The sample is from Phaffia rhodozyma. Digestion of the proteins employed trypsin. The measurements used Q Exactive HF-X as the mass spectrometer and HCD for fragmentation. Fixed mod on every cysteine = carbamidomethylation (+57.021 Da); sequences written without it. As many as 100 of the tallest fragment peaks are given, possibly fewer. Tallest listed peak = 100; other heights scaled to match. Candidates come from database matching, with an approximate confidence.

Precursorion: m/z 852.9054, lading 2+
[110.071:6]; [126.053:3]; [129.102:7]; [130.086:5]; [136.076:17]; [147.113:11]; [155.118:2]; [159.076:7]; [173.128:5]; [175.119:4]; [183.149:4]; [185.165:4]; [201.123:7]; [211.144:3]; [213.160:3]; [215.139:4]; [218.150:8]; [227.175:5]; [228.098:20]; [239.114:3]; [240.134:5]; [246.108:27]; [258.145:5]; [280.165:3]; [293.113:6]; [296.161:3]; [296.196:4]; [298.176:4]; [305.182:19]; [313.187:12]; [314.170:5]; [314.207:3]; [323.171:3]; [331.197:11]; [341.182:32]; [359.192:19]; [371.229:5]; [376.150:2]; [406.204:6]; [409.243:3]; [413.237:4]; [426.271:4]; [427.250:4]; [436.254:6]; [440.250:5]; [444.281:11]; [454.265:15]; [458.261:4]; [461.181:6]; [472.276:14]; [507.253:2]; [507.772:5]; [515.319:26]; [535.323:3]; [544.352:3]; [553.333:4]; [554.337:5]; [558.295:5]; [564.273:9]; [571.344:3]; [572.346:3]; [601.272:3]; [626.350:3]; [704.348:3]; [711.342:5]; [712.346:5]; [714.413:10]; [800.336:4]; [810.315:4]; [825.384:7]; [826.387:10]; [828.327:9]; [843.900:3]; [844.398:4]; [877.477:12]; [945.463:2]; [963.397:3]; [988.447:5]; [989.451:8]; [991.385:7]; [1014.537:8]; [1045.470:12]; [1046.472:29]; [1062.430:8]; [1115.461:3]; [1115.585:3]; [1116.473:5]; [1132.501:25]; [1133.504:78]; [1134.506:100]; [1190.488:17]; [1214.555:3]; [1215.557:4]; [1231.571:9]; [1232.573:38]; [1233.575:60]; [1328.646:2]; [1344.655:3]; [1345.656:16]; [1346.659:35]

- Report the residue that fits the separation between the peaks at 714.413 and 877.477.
  It works out to 163.064, which fits tyrosine (Y) (residue mass 163.063).

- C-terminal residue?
  Lysine, written K.

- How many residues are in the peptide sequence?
  It contains 14 residues.

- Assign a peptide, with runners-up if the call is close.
  [Gln->pyro-Glu]-QWYETHYAQPLSAK, probability 99%

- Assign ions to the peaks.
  {"H immonium": 110.07, "y(1)-H2O+": 129.10, "y(1)-NH3+": 130.09, "Y immonium": 136.08, "y(1)+": 147.11, "y(2)-NH3+": 201.12, "y(2)+": 218.15, "int PLS-H2O": 280.17, "int PLS": 298.18, "y(3)+": 305.18, "b(3)+": 461.18, "y(9)++": 507.77, "y(5)+": 515.32, "y(10)++": 558.30, "y(6)-NH3+": 626.35, "y(12)++": 704.35, "y(7)+": 714.41, "a(6)+": 800.34, "b(6)-H2O+": 810.32, "b(6)+": 828.33, "precursor-H2O++": 843.90, "precursor-NH3++": 844.40, "y(8)+": 877.48, "a(7)+": 963.40, "b(7)+": 991.39, "y(9)+": 1014.54, "b(8)+": 1062.43, "y(10)+": 1115.59, "b(9)+": 1190.49}
Likely also present: TGSILVSGYNFGTGSSR, 2+, precursor 851.93. Ions: b(2)+ 159.08, y(1)+ 175.12, b(3)+ 246.11, b(4)+ 359.19, y(4)+ 406.20, b(5)+ 472.28, y(5)+ 507.25, y(6)+ 564.27, b(6)+ 571.34, y(7)+ 711.34, y(8)+ 825.38, y(9)+ 988.45, y(10)+ 1045.47, y(11)+ 1132.50, y(12)+ 1231.57, y(13)+ 1344.66